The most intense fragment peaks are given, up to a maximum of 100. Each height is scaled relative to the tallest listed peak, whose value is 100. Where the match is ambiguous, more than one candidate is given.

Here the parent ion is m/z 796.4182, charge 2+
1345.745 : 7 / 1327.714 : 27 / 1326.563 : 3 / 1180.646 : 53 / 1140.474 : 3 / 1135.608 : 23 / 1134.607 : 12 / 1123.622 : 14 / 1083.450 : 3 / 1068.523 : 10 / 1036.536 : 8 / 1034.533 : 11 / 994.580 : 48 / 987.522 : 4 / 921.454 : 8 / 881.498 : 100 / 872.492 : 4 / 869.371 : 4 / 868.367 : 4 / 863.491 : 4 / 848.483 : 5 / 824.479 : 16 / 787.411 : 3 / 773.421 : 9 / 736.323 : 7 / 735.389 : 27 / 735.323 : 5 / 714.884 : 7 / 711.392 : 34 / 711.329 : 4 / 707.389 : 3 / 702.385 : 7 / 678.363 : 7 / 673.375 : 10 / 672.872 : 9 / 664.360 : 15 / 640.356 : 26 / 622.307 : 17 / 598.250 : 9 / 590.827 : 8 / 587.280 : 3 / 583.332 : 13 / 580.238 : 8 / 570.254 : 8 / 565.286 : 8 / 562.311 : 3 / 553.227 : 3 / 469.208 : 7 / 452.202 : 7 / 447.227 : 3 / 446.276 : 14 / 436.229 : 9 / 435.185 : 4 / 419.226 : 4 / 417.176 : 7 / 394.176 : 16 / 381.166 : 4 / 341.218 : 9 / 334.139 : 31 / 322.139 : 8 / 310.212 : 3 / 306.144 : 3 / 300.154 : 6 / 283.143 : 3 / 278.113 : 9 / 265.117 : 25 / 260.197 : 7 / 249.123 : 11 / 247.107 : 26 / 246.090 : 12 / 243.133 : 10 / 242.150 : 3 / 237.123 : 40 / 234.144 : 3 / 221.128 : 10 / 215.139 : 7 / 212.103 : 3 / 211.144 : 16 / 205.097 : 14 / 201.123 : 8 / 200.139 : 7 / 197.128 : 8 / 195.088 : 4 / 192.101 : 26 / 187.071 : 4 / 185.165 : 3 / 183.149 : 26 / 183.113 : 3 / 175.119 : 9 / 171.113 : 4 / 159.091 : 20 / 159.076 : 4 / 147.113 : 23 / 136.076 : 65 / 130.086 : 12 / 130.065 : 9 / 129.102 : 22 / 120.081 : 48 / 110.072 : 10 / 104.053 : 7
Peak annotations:
y1 147.113
y2 260.197
y3 446.276
y4 583.332
y5 640.356
y6 711.392
y7 824.479
y8 881.498
y9 994.580
y10 1123.622
y10(2+) 562.311
y11 1180.646
y11(2+) 590.827
y12 1327.714
y12(2+) 664.360
y13(2+) 714.884
b2 265.117
b4 469.208
b5 598.250
b6 711.329
y1-H2O 129.102
y1-NH3 130.086
b2-H2O 247.107
b3-H2O 394.176
b5-H2O 580.238
a2 237.123
a5 570.254
precursor-H2O(2+) 787.411
internal GE-CO 159.076
internal IG 171.113
internal GE 187.071
internal GH 195.088
internal FG 205.097
internal EI-CO 215.139
internal TF-CO 221.128
internal GLA 242.150
internal EI 243.133
internal TF 249.123
internal GEI 300.154
internal TFG 306.144
internal FGE 334.139
internal GHW 381.166
internal TFGE 435.185
internal AGHW 452.202
imm H 110.072
imm F 120.081
imm Y 136.076
imm W 159.091
Rank 1: YTFGEIGLAGHWIK
Confidence: firm, 99%
PTMs: none
Mass error: +1.5 ppm
Intensity explained: 67%
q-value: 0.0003
Neutral mass: 1590.822 Da

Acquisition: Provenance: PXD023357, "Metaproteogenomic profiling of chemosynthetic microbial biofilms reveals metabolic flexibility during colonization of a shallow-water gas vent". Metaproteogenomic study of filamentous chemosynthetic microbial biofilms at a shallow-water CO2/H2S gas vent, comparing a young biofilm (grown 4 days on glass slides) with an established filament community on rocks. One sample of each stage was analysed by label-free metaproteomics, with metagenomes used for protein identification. The sample: organism: microbial mat metagenome (Epsilon- and Gammaproteobacteria); material: filamentous microbial biofilm; setting: shallow-water marine gas vent, about 3 m depth; extract: total protein, Laemmli buffer and urea, in-gel trypsin digest; method: label-free nanoLC-MS/MS, C18, Q Exactive HF, data-dependent acquisition. The proteins underwent trypsin digestion.